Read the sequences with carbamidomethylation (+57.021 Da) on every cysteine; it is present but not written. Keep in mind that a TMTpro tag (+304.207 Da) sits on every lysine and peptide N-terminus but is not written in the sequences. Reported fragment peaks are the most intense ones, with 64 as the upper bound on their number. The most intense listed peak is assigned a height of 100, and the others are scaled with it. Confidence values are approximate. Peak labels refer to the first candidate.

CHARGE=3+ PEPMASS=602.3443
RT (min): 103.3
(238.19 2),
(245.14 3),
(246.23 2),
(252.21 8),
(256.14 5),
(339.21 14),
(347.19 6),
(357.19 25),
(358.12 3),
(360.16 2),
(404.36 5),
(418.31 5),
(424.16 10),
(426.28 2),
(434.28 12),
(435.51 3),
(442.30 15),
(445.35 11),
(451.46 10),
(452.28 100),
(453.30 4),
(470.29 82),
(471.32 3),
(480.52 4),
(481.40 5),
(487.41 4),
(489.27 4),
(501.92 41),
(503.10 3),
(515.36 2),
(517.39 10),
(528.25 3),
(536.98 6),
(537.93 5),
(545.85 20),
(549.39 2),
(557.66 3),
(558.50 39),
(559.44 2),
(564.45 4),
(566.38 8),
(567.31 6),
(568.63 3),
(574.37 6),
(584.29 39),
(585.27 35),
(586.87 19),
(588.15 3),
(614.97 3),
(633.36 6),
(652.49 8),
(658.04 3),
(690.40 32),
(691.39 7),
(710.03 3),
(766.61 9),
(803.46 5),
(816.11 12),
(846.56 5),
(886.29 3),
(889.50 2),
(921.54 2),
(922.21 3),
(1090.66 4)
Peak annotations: {"633.36": "y5", "690.40": "y6", "803.46": "y7", "889.50": "b6", "445.35": "b6²⁺", "501.92": "b7²⁺", "558.50": "b8²⁺", "586.87": "b9²⁺", "652.49": "b10²⁺", "710.03": "b11²⁺", "766.61": "b12²⁺", "816.11": "b13²⁺", "256.14": "y2-H2O", "691.39": "y6 isotope"}
Proposed peptide: AAEIEALLGMDLVR - high, 85%
Chemical formula: C73[13C]7H138N18[15N]2O24S
Precursor mass error: +1.2 ppm
Bond coverage: 8 of 13
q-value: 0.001
Species: Homo sapiens

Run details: Sample organism: Homo sapiens. Sample conditions: material: retina (macular punch inferior to fovea); mixed in multiplex: post-mortem interval 12 h and 18 h, 7 donors; fraction: high pH fraction 29% acetonitrile. Enzyme used for proteolysis: trypsin. For these measurements the instrument was Orbitrap Eclipse and fragmentation was done by CID. Fragment masses are of low resolution, good to about 0.5 m/z.